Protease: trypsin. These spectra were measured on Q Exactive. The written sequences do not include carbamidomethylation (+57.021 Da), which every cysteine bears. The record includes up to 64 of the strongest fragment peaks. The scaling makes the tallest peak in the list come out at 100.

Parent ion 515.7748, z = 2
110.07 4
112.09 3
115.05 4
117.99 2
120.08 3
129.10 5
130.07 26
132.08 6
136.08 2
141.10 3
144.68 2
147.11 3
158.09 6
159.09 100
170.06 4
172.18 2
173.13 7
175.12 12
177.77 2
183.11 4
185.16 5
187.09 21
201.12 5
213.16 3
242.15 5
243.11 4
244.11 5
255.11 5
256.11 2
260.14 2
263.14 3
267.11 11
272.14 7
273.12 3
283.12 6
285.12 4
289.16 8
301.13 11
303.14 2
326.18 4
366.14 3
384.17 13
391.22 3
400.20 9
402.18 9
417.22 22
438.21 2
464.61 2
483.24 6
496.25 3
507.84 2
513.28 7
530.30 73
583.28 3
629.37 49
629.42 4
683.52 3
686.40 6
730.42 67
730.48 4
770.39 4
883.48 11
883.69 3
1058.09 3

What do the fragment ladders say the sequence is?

The precursor's neutral mass is 1029.535 Da, given m/z 515.7748 and charge 2+.

y series, read from the C-terminus, beginning at water plus a proton (19.018):
y1 175.12: +156.10 = R
y2 289.16: +114.04 = N
y3 417.22: +128.06 = Q
y4 530.30: +113.08 = L/I
y5 629.37: +99.07 = V
y6 730.42: +101.05 = T
Interval from the last y ion to the full peptide (MH+): 300.12 = perhaps H + Y, or N + W (order unknown)

b series, N-terminal residue first, counted from a proton (1.007):
b(n) 115.05: +114.04 = possibly N, or G + G
b(n) 301.13: +186.08 = W
b(n) 402.18: +101.05 = T

What the steps support is <114.04>WTVLQNR; they leave the rest open. I and L are not distinguished.

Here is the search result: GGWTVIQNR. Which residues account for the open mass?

GG weighs 114.043, for the gap of 114.04.
Total: 1029.536 Da calculated, 1029.535 Da from the precursor.

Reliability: 0.99
Peak labels:
ion	m/z
immonium R-NH3	112.09
b2	115.05
y1-NH3	158.09
immonium W	159.09
internal-TV-CO	173.13
y1	175.12
internal-TV-H2O	183.11
internal-VI-CO	185.16
internal-TV	201.12
internal-VI	213.16
internal-IQ	242.15
internal-GW	244.11
y2-NH3	272.14
b3-H2O	283.12
y2	289.16
b3	301.13
b4-H2O	384.17
y3-NH3	400.20
b4	402.18
y3	417.22
b5-H2O	483.24
y4-NH3	513.28
y4	530.30
y5	629.37
y6	730.42